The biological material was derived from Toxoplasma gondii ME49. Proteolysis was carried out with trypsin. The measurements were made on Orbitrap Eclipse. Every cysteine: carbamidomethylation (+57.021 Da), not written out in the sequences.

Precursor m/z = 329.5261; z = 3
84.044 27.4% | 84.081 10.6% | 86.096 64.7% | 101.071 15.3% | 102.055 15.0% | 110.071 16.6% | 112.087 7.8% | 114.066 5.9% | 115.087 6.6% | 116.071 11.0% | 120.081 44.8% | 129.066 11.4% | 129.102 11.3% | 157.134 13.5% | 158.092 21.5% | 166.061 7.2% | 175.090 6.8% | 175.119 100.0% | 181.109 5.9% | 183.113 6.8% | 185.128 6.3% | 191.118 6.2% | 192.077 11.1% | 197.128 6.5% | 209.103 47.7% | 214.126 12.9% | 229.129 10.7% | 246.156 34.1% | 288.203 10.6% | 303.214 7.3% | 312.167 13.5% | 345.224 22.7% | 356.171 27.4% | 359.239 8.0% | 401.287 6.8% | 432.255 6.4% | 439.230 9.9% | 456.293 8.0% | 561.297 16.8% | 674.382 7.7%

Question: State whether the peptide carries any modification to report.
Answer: No, none to report.

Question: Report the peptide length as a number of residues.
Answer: The peptide has 9 residues.

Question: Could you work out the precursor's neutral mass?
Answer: In daltons, 985.556, from (m/z − 1.00728) × 3.

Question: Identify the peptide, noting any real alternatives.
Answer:
#1 LAAGLEEKR, firm

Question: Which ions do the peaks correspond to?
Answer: 175.12 -> y1 | 303.21 -> y2 | 432.26 -> y3 | 561.30 -> y4 | 674.38 -> y5 | 185.13 -> b2 | 158.09 -> y1-NH3 | 157.13 -> a2 | 84.04 -> imm(E-H2O) | 84.08 -> imm(K-NH3) | 86.10 -> imm(L/I) | 102.06 -> imm(E) | 112.09 -> imm(R-NH3)

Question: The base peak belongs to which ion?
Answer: m/z 175.119 = y1; the last residue (R), charge 1+.

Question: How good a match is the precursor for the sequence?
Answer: That is an error of +0.8 ppm, since the calculated m/z is 329.5258.